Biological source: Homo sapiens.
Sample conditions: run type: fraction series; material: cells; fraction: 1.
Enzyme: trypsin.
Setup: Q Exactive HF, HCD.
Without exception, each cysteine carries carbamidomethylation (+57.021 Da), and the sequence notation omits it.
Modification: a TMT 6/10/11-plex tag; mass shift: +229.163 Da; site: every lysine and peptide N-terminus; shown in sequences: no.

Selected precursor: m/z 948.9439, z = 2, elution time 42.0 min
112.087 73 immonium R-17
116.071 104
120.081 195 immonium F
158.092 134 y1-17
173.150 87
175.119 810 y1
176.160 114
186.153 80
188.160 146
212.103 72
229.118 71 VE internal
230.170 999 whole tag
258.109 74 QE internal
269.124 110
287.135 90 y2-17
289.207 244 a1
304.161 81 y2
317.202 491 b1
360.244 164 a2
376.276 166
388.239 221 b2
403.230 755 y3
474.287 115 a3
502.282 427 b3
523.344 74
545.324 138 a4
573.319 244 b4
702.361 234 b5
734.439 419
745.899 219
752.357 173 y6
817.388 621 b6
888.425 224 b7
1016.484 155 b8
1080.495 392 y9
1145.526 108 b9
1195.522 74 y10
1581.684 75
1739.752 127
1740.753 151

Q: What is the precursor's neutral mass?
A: 1895.873 Da, i.e. (m/z − 1.00728) × 2.

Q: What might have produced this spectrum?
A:
#1 SANAEDAQEFSDVER	99%